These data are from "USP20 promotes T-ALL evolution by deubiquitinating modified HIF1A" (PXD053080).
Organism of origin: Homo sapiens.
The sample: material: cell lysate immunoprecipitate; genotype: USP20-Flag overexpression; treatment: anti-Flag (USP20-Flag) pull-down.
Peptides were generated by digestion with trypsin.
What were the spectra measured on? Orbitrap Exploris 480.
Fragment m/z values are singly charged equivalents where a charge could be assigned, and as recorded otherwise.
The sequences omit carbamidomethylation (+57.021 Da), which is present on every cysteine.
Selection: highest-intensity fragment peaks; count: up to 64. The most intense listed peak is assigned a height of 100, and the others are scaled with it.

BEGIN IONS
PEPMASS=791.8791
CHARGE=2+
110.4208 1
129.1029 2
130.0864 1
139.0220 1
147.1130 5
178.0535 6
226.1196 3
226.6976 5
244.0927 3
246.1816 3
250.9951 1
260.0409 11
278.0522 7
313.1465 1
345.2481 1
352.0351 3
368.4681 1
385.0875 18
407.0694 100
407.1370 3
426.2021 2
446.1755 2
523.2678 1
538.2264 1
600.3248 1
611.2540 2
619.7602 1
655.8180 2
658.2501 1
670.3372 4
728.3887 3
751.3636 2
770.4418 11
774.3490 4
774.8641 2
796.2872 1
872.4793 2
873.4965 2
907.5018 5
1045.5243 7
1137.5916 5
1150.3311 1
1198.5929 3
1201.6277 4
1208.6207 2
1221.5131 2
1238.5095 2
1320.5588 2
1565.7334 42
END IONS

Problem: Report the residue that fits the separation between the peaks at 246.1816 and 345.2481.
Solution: The gap comes to 99.0665. The residue that fits is valine (V), residue mass 99.0684.

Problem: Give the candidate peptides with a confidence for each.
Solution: QDMATEHPQAEVVK (very high, 99%)

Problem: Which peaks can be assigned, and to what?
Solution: {"147.1130": "y1", "246.1816": "y2", "345.2481": "y3", "770.4418": "y7", "907.5018": "y8", "1137.5916": "y10", "1208.6207": "y11", "670.3372": "y12++", "244.0927": "b2", "446.1755": "b4", "1238.5095": "b11", "619.7602": "b11++", "129.1029": "y1-H2O", "130.0864": "y1-NH3", "658.2501": "b6-H2O", "796.2872": "b7-NH3", "1320.5588": "b12-NH3"}